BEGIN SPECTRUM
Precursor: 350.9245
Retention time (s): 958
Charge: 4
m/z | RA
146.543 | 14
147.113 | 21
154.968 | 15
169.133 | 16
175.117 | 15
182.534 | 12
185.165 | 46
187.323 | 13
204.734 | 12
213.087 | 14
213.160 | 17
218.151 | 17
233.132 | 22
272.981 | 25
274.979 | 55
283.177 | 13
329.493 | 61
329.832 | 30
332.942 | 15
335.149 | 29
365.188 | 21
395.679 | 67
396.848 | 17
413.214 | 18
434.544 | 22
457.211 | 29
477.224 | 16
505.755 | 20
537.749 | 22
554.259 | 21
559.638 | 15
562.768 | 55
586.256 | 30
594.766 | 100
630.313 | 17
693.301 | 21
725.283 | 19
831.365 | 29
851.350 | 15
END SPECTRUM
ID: VINDKHDDVM(ox)AK
Certainty: 99%
Next best: n/a
Mods: oxidation on M10
Elemental formula: C58H97N17O21S
Share of listed intensity explained: 41%
Cleavages seen: 7 of 11
Observed mass: 1399.669 Da
What each peak is: y1 = 147.113; a2 = 185.165; b2 = 213.160; y2 = 218.151; y3 = 365.188; y10+++ = 396.848; y11+++ = 434.544; y9++ = 537.749; y10-CH4SO++ = 562.768; y10-NH3++ = 586.256; y10++ = 594.766; y6-CH4SO = 630.313; y7 = 831.365

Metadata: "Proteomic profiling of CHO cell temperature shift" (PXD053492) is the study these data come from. Source organism: Cricetulus griseus. Digestion: trypsin. MS/MS on Orbitrap Eclipse, fragmentation by HCD.